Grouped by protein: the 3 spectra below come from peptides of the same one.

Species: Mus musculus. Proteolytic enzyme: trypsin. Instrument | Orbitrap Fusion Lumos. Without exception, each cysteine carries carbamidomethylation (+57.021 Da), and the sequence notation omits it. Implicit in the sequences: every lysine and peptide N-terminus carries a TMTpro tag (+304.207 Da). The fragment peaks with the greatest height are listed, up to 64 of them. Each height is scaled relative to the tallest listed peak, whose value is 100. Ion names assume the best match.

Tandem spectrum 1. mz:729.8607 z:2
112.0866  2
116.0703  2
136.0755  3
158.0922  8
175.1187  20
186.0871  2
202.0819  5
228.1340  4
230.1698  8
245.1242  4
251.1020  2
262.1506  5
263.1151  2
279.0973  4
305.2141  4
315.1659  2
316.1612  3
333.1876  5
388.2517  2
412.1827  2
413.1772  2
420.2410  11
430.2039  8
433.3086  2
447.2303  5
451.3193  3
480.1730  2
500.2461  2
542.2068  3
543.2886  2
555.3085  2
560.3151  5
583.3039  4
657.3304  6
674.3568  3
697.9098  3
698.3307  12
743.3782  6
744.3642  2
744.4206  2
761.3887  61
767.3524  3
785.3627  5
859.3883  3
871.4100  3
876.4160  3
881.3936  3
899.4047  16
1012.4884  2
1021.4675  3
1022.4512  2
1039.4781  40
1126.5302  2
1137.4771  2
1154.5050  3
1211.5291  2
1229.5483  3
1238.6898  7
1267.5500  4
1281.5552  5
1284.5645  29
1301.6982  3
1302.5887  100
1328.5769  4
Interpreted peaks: Imm-R-NH3 (112.0866); Imm-Y (136.0755); y1-NH3 (158.0922); y1 (175.1187); int(NA) (186.0871); int(SN) (202.0819); int(NL) (228.1340); y2-NH3 (245.1242); int(YD-CO) (251.1020); y2 (262.1506); int(YD) (279.0973); tag ion (305.2141); int(SNL) (315.1659); y3-NH3 (316.1612); y3 (333.1876); b1 (420.2410); y4-NH3 (430.2039); y4 (447.2303); int(YDSN) (480.1730); y5-NH3 (543.2886); a2 (555.3085); y5 (560.3151); b2 (583.3039); y6-NH3 (657.3304); y6 (674.3568); b3 (698.3307); y7-H2O (743.3782); y7-NH3 (744.3642); y7 (761.3887); b4-H2O (767.3524); b4 (785.3627); y8-NH3 (859.3883); a5 (871.4100); y8 (876.4160); b5-H2O (881.3936); b5 (899.4047); b6 (1012.4884); y9-H2O (1021.4675); y9-NH3 (1022.4512); y9 (1039.4781); b7 (1126.5302)
Likeliest peptide: DYDSNLNASR
Probability correct: 99%

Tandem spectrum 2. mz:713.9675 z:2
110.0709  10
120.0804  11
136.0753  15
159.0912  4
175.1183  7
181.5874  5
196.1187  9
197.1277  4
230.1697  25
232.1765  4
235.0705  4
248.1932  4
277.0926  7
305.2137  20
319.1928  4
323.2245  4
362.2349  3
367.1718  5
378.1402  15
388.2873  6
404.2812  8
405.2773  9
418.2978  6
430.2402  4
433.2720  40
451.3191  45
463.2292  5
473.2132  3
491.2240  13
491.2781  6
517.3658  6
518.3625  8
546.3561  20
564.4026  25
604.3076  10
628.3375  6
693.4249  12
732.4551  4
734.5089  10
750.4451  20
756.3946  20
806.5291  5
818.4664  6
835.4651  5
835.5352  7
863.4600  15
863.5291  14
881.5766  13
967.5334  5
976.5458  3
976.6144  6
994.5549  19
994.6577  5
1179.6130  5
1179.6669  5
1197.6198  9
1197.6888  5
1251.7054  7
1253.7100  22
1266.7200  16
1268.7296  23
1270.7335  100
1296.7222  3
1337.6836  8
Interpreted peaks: Imm-F (120.0804); tag ion (305.2137); a1 (405.2773); b1 (433.2720); y1 (451.3191); a2 (518.3625); b2 (546.3561); y2 (564.4026); b3 (693.4249); y4 (734.5089); b4 (750.4451); a5 (835.5352); b5 (863.5291); y5 (881.5766); b6 (976.6144); y6 (994.6577)
Likeliest peptide: QIFGILK
Probability correct: 99%

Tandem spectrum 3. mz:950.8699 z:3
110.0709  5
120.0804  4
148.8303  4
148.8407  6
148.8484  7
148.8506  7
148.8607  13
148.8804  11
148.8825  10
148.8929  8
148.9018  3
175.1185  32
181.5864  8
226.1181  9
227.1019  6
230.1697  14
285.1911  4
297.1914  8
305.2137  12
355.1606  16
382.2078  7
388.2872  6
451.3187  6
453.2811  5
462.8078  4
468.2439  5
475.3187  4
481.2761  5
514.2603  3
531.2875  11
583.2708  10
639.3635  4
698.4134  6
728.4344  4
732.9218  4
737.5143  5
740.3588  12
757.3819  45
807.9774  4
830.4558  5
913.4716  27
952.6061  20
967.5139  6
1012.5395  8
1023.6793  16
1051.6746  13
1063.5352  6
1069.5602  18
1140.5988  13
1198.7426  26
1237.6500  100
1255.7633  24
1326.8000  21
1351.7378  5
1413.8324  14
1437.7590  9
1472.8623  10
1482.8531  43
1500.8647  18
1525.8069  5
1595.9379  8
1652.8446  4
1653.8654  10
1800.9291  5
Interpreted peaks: Imm-F (120.0804); y1 (175.1185); int(PAG) (226.1181); int(PE) (227.1019); tag ion (305.2137); int(PEQ) (355.1606); int(PAGVG) (382.2078); int(PEQL) (468.2439); int(PAGVGV) (481.2761); y4-NH3 (514.2603); y4 (531.2875); int(PEQLD) (583.2708); b8-H2O(2+) (698.4134); b1 (737.5143); y6-NH3 (740.3588); y6 (757.3819); y8 (913.4716); b3 (952.6061); y9 (1012.5395); a4 (1023.6793); b4 (1051.6746); y10 (1069.5602); y11 (1140.5988); b5 (1198.7426); y12 (1237.6500); b6 (1255.7633); b7 (1326.8000); b8 (1413.8324); y14 (1437.7590); a9 (1472.8623); b9-H2O (1482.8531); b9 (1500.8647); b10-H2O (1595.9379); y17 (1652.8446)
Likeliest peptide: KQSVFGASSLPAGVGVPEQLDR
Probability correct: 99%

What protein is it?
Inositol 1,4,5-trisphosphate-gated calcium channel ITPR3 (Itpr3, P70227).